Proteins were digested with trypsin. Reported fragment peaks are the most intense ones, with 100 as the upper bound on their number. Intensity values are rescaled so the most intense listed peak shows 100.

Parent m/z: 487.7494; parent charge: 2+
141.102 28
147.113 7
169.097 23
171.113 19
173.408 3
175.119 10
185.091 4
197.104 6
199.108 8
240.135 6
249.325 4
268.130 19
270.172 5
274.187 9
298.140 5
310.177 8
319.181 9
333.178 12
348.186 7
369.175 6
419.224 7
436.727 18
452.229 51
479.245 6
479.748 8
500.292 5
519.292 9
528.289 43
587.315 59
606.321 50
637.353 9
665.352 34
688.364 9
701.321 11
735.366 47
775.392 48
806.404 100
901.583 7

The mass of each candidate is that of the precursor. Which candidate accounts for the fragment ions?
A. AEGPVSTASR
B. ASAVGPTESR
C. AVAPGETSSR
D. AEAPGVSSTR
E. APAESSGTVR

Choice E, APAESSGTVR.

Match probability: 99%
Assigned peaks:
m/z 175.119: y1
m/z 274.187: y2
m/z 519.292: y5
m/z 606.321: y6
m/z 735.366: y7
m/z 806.404: y8
m/z 452.229: y9++
m/z 169.097: b2
m/z 240.135: b3
m/z 369.175: b4
m/z 701.321: b8
m/z 141.102: a2
m/z 298.140: int. PAE
Probable second peptide in the scan: TPSTPAAGGSK (2+), giving y1 147.113, b2 199.108, y4 348.186, y5 419.224, y7 587.315, y8 688.364, y9 775.392